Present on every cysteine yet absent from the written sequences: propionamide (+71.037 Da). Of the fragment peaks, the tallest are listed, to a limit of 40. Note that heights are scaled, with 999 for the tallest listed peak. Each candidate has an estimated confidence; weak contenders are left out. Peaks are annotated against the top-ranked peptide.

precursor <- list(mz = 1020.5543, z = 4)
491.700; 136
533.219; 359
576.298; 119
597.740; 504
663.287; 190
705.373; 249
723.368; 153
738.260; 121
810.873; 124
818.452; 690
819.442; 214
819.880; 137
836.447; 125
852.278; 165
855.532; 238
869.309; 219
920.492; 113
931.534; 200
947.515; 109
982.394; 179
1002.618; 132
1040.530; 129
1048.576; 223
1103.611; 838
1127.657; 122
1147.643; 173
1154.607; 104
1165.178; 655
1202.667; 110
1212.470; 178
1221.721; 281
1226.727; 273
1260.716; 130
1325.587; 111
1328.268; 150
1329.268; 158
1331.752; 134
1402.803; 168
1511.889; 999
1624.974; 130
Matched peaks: y5 576.298, y6 +F 723.368, y7 +I 836.447, y10 +PGI 1103.611, y11 +V 1202.667, y14 +PVL 1511.889, y15 +I 1624.974, y22 2+ 1165.178, y23 2+ +L 1221.721, y25 2+ +NV 1328.268, b5 738.260, b6 +M 869.309, b7 +L 982.394, b9 +TE 1212.470, b10 +L 1325.587, y7-H2O 818.452, y8-H2O 931.534, b6-NH3 852.278
Ranked matches:
  QCCFNMLTELVNVLPGALTQHIPVLVPGIIFSLNDK (90%)
Explained intensity: 57%
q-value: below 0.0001
Residues the ladder does not order: Q1-N5, T8-E9, N12-V13, P15-H21, P23-L25, P27-I29, S32-K36

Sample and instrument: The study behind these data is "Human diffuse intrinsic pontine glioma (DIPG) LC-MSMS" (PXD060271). Taxonomy: Homo sapiens. The protease used was trypsin. The mass spectrometer used was Q Exactive HF, with HCD as the fragmentation method.